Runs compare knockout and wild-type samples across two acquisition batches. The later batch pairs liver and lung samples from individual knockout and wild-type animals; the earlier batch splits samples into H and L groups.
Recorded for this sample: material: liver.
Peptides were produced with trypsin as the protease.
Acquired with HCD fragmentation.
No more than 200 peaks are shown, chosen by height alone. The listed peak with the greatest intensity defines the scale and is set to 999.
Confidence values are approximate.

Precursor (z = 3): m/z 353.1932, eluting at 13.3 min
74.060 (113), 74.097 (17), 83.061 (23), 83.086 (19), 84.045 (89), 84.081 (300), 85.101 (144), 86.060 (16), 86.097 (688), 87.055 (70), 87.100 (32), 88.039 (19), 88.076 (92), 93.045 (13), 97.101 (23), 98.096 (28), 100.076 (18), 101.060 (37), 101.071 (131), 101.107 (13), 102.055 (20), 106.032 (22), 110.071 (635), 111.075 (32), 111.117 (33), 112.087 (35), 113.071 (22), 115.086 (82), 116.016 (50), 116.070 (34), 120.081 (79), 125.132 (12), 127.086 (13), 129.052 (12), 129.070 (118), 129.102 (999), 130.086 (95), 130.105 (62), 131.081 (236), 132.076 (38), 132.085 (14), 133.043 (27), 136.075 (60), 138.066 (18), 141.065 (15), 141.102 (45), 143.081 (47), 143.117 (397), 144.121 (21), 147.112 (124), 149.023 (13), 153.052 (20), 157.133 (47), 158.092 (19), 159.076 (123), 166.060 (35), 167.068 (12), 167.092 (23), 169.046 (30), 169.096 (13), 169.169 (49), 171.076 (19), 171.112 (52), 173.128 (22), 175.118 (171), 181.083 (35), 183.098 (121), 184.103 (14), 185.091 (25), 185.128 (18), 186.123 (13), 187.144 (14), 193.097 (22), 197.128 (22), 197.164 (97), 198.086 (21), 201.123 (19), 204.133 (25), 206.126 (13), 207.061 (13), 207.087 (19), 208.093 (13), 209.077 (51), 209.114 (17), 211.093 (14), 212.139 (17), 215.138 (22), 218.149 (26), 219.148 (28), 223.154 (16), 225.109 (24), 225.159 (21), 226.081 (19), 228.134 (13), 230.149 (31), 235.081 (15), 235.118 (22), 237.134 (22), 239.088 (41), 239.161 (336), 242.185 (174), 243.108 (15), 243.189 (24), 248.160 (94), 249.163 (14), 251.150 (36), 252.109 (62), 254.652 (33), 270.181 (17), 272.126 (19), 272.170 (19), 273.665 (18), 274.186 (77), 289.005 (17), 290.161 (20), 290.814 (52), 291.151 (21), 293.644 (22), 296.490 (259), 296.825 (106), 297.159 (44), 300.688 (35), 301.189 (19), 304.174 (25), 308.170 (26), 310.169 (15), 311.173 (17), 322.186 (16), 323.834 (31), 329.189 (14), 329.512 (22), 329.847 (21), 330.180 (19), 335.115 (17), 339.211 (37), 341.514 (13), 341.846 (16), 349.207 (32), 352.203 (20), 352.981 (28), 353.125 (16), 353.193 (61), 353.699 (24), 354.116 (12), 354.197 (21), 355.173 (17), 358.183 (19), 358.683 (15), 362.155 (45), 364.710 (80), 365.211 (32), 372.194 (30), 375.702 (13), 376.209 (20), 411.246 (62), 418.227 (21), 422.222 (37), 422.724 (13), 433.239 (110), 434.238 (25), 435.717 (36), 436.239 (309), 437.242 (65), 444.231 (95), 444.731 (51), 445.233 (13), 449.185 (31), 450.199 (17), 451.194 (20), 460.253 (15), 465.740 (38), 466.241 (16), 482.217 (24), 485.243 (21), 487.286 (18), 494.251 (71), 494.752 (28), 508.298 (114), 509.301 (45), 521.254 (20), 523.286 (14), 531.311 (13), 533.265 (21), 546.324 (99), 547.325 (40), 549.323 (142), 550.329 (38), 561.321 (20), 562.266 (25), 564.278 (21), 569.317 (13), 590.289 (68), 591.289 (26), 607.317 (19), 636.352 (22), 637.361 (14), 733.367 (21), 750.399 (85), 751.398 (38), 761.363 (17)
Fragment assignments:
175.118	y1
274.186	y2
411.246	y3
206.126	y3++
508.298	y4
254.652	y4++
636.352	y5
750.399	y6
375.702	y6++
444.231	y7++
296.490	y7+++
329.512	y8+++
171.112	b2
308.170	b3
158.092	y1-NH3
310.169	y5-NH3++
733.367	y6-NH3
435.717	y7-NH3++
290.161	b3-H2O
143.117	a2
353.193	precursor+++
84.045	imm(Q-NH3)
87.055	imm(N)
101.071	imm(Q)
110.071	imm(H)
112.087	imm(R-NH3)
111.075	imm(H) isotope
144.121	a2 isotope
296.825	y7+++ isotope
297.159	y7+++ 2nd isotope
329.847	y8+++ isotope
330.180	y8+++ 2nd isotope
444.731	y7++ isotope
445.233	y7++ 2nd isotope
509.301	y4 isotope
637.361	y5 isotope
751.398	y6 isotope
Assignment: AVHNQPHVR
Chance of being right: 95%
Modifications: none; Chemical formula: C45H72N18O12; Monoisotopic mass: 1056.5577 Da; Precursor mass error: +0.1 ppm; Explained intensity: 27%; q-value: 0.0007; Specificity: one end was not made by the enzyme; Residues whose order the peaks leave open: none